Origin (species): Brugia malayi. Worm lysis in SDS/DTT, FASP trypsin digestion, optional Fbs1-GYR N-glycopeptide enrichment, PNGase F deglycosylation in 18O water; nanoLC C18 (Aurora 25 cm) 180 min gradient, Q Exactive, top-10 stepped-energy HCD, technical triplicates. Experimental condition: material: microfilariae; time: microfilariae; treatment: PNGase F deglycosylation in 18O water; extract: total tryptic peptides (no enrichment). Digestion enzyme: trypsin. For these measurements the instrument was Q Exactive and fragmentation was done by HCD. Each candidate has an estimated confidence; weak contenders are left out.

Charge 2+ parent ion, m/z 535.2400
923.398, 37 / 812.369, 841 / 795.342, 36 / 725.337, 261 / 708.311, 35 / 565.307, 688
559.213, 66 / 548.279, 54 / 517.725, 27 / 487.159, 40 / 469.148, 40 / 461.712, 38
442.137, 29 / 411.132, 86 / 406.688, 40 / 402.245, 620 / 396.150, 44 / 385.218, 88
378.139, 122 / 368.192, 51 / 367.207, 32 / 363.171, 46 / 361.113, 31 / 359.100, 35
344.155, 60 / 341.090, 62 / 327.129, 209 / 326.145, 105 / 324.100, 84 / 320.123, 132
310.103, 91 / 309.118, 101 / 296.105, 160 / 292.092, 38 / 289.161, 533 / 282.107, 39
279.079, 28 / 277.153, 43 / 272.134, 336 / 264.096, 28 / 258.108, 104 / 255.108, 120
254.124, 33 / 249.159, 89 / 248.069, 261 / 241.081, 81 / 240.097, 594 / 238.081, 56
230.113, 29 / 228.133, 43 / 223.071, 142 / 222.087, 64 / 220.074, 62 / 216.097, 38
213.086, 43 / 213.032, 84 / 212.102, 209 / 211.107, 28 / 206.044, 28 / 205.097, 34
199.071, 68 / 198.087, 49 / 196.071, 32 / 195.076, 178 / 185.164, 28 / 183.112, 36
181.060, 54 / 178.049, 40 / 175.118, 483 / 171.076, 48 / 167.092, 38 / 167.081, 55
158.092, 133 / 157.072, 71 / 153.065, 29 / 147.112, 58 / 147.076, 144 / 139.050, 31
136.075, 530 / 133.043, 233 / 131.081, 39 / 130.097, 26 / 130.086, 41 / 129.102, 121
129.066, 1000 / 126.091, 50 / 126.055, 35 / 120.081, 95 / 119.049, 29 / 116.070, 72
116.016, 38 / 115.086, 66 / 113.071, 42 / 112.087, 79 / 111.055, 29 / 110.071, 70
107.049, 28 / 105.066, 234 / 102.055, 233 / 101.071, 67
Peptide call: EQSC[Carbamidomethyl]YLNR
Assignment confidence: almost certain
Mods: carbamidomethylation on C4
Molecular formula: C43H68N14O16S
Calculated mass: 1068.4658 Da
Precursor mass error: -0.4 ppm
Bond coverage: 6 of 7
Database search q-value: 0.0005
Protein match: Bm8718 (Bm8718, A0A0J9XMP1)
Location: 75-82
Taxon: Brugia malayi
Neutral mass: 1068.465 Da
Stretches of unproven order: E1-Q2
Interpreted peaks: 101.07 -> imm. Q; 102.06 -> a1; 112.09 -> imm. R-NH3; 133.04 -> imm. C(cam); 136.08 -> imm. Y; 158.09 -> y1-NH3; 175.12 -> y1; 198.09 -> internal QS-H2O; 216.10 -> internal QS; 220.07 -> internal SC[Carbamidomethyl]-CO; 228.13 -> internal LN; 230.11 -> a2; 240.10 -> b2-H2O; 241.08 -> b2-NH3; 248.07 -> internal SC[Carbamidomethyl]; 249.16 -> internal YL-CO; 258.11 -> b2; 272.13 -> y2-NH3; 277.15 -> internal YL; 289.16 -> y2; 296.11 -> internal C[Carbamidomethyl]Y-CO; 324.10 -> internal C[Carbamidomethyl]Y; 327.13 -> b3-H2O; 363.17 -> y5²⁺; 385.22 -> y3-NH3; 402.25 -> y3; 406.69 -> y6²⁺; 411.13 -> internal SC[Carbamidomethyl]Y; 461.71 -> y7-H2O²⁺; 487.16 -> b4-H2O; 548.28 -> y4-NH3; 565.31 -> y4; 708.31 -> y5-NH3; 725.34 -> y5; 795.34 -> y6-NH3; 812.37 -> y6; 923.40 -> y7-NH3